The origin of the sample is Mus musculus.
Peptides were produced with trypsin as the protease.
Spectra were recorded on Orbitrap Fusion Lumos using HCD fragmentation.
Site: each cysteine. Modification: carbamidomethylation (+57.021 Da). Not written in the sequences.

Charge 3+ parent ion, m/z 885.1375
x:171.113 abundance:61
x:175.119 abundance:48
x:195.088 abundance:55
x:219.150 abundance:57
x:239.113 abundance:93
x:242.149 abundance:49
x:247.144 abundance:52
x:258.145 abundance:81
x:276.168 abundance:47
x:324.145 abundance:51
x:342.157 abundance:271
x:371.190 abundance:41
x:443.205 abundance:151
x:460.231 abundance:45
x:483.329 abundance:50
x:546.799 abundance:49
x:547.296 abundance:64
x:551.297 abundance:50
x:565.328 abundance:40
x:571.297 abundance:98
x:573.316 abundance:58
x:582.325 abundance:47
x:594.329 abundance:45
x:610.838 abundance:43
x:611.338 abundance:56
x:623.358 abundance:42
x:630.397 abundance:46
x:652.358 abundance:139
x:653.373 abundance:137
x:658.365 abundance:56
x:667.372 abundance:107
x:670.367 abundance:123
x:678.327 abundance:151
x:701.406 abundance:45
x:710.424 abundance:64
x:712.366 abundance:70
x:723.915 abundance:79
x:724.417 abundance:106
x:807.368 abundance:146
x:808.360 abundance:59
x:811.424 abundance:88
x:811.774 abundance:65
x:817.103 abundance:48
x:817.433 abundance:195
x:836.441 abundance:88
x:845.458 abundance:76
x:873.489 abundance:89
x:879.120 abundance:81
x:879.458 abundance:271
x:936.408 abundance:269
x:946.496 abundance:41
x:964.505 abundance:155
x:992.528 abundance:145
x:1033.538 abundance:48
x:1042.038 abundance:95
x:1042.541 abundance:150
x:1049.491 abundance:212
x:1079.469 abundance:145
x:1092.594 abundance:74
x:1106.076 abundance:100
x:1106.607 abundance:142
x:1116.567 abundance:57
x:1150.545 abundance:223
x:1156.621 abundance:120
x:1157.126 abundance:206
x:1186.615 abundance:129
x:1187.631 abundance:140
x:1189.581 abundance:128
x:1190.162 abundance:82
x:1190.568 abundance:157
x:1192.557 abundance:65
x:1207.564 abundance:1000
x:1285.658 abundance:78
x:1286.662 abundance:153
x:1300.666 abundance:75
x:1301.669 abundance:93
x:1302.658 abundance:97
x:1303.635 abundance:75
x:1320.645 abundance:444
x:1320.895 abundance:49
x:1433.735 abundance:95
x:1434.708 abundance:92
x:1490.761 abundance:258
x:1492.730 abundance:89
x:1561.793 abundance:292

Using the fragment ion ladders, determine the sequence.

Precursor m/z = 885.1375, charge = 3+, neutral mass = 2652.391 Da.

y series, read from the C-terminus, beginning at water plus a proton (19.018):
y 678.327: +659.309 = an unread stretch
y 807.368: +129.041 = E
y 936.408: +129.040 = E
y 1049.491: +113.083 = L/I
y 1150.545: +101.054 = T
y 1207.564: +57.019 = G
y 1320.645: +113.081 = L/I
y 1433.735: +113.090 = L/I
y 1490.761: +57.026 = G
y 1561.793: +71.032 = A
From the end of the y ladder to the whole peptide (MH+): 1091.60 = an unread stretch

Reading the b ions from the N-terminus, with a proton (1.007) as the start:
b 342.157: +341.150 = an unread stretch
b 443.205: +101.048 = T
b 571.297: +128.092 = K
b 670.367: +99.070 = V
b 817.433: +147.066 = F
b 964.505: +147.072 = F
b 1092.594: +128.089 = K

That gives [341.150 Da]TKVFFKAGLLGTLEE[659.309 Da]; these steps do not settle the rest. Mass does not tell L from I, so L stands for either.

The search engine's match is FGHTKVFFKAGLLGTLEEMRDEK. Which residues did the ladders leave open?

341.150 = FGH (calculated 341.149)
659.309 = MRDEK (calculated 659.306)
Peptide mass: 2652.373 Da (calculated).

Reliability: 90%
Peak assignments: 171.11: GL internal | 195.09: GH internal | 219.15: VF-CO internal | 239.11: HT internal | 242.15: AGL internal | 247.14: VF internal | 258.15: y2-H2O | 324.15: b3-H2O | 342.16: b3 | 443.21: b4 | 546.80: b9(2+) | 547.30: b9(2+)+i | 571.30: b5 | 573.32: b10-H2O(2+) | 582.33: b10(2+) | 610.84: b11(2+) | 611.34: b11(2+)+i | 652.36: b6-H2O | 658.37: b12-H2O(2+) | 667.37: b12(2+) | 670.37: b6 | 678.33: y5 | 723.92: b13(2+) | 724.42: b13(2+)+i | 807.37: y6 | 817.10: y21(3+) | 817.43: b7 | 836.44: y15-H2O(2+) | 845.46: y15(2+) | 879.12: precursor-H2O(3+) | 879.46: precursor-NH3(3+) | 936.41: y7 | 946.50: b8-H2O | 964.51: b8 | 992.53: y17(2+) | 1033.54: y18-NH3(2+) | 1042.04: y18(2+) | 1042.54: y18(2+)+i | 1049.49: y8 | 1092.59: b9 | 1106.08: y19(2+) | 1150.55: y9 | 1156.62: y20(2+) | 1157.13: y20(2+)+i | 1207.56: y10 | 1302.66: y11-H2O | 1303.64: y11-NH3 | 1320.65: y11 | 1433.74: y12 | 1490.76: y13 | 1561.79: y14